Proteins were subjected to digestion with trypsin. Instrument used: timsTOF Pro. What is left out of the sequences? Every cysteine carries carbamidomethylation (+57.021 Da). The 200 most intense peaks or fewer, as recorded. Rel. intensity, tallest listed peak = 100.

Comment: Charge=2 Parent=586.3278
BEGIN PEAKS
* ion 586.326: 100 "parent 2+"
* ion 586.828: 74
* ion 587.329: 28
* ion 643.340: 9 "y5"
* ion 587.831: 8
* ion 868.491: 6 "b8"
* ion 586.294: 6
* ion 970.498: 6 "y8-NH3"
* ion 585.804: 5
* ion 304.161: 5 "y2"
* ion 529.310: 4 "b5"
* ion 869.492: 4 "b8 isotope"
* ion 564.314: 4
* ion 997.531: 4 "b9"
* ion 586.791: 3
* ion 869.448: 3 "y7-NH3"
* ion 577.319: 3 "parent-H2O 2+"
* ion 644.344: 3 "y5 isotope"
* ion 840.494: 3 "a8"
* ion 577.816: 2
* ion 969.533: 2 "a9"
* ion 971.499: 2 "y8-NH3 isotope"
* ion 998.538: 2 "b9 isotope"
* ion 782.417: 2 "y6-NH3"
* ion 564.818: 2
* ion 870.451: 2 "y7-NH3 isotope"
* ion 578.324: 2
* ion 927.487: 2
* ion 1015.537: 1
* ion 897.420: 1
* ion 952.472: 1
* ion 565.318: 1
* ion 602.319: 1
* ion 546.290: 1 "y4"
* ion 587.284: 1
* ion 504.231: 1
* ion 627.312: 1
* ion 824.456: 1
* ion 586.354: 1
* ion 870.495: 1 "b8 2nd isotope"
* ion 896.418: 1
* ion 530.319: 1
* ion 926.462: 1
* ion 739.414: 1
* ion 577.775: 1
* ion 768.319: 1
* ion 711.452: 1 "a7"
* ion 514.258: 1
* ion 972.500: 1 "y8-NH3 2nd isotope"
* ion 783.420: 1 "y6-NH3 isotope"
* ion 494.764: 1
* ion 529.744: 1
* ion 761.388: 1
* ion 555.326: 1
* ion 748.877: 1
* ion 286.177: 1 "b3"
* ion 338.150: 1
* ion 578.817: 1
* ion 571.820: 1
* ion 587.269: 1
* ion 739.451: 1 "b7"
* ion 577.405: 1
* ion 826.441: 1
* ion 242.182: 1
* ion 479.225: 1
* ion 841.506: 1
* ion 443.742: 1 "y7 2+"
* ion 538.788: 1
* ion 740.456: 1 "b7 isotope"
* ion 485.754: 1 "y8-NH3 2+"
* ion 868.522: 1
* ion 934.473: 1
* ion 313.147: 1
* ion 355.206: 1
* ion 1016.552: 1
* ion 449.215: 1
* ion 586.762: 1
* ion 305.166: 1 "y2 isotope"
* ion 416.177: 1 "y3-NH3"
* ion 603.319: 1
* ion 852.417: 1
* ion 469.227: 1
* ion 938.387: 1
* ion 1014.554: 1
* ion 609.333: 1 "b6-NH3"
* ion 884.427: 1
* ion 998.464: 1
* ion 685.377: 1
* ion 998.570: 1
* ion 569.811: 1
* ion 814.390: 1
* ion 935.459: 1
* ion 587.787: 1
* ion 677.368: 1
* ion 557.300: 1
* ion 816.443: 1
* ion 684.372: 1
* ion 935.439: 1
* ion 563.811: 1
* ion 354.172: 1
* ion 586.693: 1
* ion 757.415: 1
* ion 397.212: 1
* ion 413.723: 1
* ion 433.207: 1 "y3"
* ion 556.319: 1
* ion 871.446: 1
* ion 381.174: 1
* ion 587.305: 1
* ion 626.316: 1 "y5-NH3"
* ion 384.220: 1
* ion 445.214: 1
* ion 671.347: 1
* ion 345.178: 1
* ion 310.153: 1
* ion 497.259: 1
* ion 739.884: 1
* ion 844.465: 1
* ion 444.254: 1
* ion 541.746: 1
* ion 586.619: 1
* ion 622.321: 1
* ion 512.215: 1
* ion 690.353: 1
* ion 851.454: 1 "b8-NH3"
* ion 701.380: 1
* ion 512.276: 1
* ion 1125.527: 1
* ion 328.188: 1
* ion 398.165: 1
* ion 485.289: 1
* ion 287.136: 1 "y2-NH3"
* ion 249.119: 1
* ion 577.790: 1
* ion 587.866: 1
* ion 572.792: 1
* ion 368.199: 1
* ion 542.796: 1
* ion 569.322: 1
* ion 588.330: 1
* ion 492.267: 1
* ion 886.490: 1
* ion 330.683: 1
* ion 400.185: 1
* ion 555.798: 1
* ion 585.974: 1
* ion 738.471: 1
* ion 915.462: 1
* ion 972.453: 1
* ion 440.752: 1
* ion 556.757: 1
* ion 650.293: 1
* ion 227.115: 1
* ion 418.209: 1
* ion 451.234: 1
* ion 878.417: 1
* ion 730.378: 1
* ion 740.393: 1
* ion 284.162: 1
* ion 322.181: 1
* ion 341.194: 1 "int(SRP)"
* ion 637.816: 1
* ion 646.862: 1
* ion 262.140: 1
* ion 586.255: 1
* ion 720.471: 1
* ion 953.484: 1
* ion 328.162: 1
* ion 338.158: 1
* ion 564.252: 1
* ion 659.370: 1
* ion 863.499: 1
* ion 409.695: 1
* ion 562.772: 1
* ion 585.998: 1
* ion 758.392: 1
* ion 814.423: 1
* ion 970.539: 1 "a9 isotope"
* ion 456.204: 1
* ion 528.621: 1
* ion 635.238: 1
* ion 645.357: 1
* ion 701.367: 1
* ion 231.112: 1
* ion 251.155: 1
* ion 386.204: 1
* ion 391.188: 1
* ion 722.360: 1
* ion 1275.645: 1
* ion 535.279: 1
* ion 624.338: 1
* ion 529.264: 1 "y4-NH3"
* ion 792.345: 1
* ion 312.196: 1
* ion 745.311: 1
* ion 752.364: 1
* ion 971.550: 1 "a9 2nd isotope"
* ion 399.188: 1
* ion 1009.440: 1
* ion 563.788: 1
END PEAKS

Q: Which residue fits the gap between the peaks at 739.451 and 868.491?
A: Subtraction gives 129.040, which matches the residue mass of glutamate (E) (129.043).

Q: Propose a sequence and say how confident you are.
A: AITSRPIEER
Confidence: near certain, 98%

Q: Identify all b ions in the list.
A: b3, b5, b7, b8 and b9.